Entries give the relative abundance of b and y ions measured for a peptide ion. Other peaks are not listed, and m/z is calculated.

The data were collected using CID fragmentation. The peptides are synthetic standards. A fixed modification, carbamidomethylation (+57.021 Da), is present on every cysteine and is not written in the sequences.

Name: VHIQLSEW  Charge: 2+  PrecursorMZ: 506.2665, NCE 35
205.097  63 = y1 / 237.135  4 = b2 / 239.642  4 = b4++ / 334.140  10 = y2 /
350.219  4 = b3 / 404.222  6 = b7++ / 421.172  22 = y3 / 456.732  2 = y7++ /
478.277  31 = b4 / 534.256  11 = y4 / 591.361  35 = b5 / 662.314  4 = y5 /
678.393  21 = b6 / 775.398  3 = y6 / 807.436  100 = b7

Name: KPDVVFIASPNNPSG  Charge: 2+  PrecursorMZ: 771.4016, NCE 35
226.155  1 = b2 / 260.124  20 = y3 / 341.182  1 = b3 / 374.167  14 = y4 /
440.250  7 = b4 / 488.210  2 = y5 / 539.319  26 = b5 / 585.263  71 = y6 /
641.843  11 = b12++ / 672.295  100 = y7 / 686.387  33 = b6 / 690.370  5 = b13++ /
733.886  19 = b14++ / 743.332  82 = y8 / 799.471  99 = b7 / 856.416  23 = y9 /
870.508  93 = b8 / 957.540  72 = b9 / 1003.484  25 = y10 / 1054.593  2 = b10 /
1102.553  7 = y11 / 1168.636  7 = b11 / 1282.679  58 = b12 / 1316.648  1 = y13

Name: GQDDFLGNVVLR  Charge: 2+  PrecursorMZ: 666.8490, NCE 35
288.203  17 = y2 / 301.114  3 = b3 / 387.271  31 = y3 / 416.141  7 = b4 /
486.340  14 = y4 / 516.795  2 = y9++ / 563.210  18 = b5 / 574.309  2 = y10++ /
600.383  11 = y5 / 638.338  5 = y11++ / 657.404  100 = y6 / 676.294  13 = b6 /
733.315  6 = b7 / 770.488  41 = y7 / 847.358  3 = b8 / 917.557  14 = y8 /
946.427  8 = b9 / 1032.584  8 = y9 / 1045.495  12 = b10 / 1147.611  21 = y10 /
1158.579  14 = b11

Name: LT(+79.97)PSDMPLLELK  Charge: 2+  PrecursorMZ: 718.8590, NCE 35
260.197  4 = y2 / 295.105  24 = b2 / 389.239  8 = y3 / 392.158  1 = b3 /
502.324  6 = y4 / 571.810  100 = y10++ / 594.217  8 = b5 / 615.408  10 = y5 /
662.317  12 = y11++ / 712.460  15 = y6 / 843.501  20 = y7 / 958.528  7 = y8 /
1045.560  4 = y9 / 1048.479  3 = b9 / 1142.613  79 = y10 / 1177.521  3 = b10 /
1290.605  2 = b11

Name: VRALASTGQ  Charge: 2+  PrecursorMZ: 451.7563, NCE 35
147.076  33 = y1 / 204.098  38 = y2 / 256.177  12 = b2 / 305.146  27 = y3 /
327.214  18 = b3 / 350.211  1 = b7++ / 378.722  3 = b8++ / 392.178  49 = y4 /
402.222  2 = y8++ / 440.298  43 = b4 / 463.215  18 = y5 / 511.335  72 = b5 /
576.299  24 = y6 / 598.367  51 = b6 / 647.336  15 = y7 / 699.415  74 = b7 /
756.436  100 = b8 / 803.437  5 = y8

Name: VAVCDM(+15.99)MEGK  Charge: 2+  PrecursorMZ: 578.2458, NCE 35
171.113  3 = b2 / 204.134  4 = y2 / 270.181  5 = b3 / 333.177  4 = y3 /
430.212  4 = b4 / 443.659  5 = y7++ / 464.217  14 = y4 / 493.193  100 = y8++ /
528.712  12 = y9++ / 545.239  17 = b5 / 611.253  7 = y5 / 692.274  2 = b6 /
726.280  17 = y6 / 823.315  3 = b7 / 886.310  40 = y7 / 952.357  9 = b8 /
985.379  26 = y8 / 1009.379  4 = b9 / 1056.416  4 = y9

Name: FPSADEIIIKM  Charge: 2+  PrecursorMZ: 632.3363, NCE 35
245.128  12 = b2 / 278.153  29 = y2 / 332.160  4 = b3 / 391.237  15 = y3 /
403.198  2 = b4 / 466.760  2 = y8++ / 504.321  13 = y4 / 510.276  2 = y9++ /
518.225  11 = b5 / 557.811  6 = b10++ / 558.802  100 = y10++ / 617.405  9 = y5 /
647.267  3 = b6 / 746.448  11 = y6 / 760.351  13 = b7 / 861.475  15 = y7 /
873.435  36 = b8 / 932.512  10 = y8 / 986.519  60 = b9 / 1019.544  44 = y9 /
1114.614  7 = b10 / 1116.597  5 = y10

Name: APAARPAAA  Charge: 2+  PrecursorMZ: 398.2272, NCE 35
161.092  1 = y2 / 169.097  13 = b2 / 240.134  5 = b3 / 282.666  3 = b6++ /
311.171  3 = b4 / 314.182  3 = y7++ / 318.185  5 = b7++ / 329.182  7 = y4 /
353.703  35 = b8++ / 362.709  100 = y8++ / 467.272  10 = b5 / 485.283  5 = y5 /
556.320  11 = y6 / 627.357  47 = y7 / 635.362  3 = b7 / 706.399  3 = b8 /
724.410  1 = y8

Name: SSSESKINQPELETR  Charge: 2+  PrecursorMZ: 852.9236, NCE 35
276.167  12 = y2 / 391.146  3 = b4 / 405.209  6 = y3 / 478.178  5 = b5 /
518.293  15 = y4 / 606.273  7 = b6 / 614.338  6 = y10++ / 647.336  4 = y5 /
657.854  31 = y11++ / 719.357  33 = b7 / 722.376  3 = y12++ / 744.389  100 = y6 /
765.892  9 = y13++ / 809.408  3 = y14++ / 833.400  14 = b8 / 872.447  18 = y7 /
961.458  26 = b9 / 986.490  95 = y8 / 1058.511  1 = b10 / 1099.574  68 = y9 /
1187.554  9 = b11 / 1227.669  10 = y10 / 1300.638  4 = b12 / 1314.701  8 = y11 /
1429.681  12 = b13 / 1530.728  2 = b14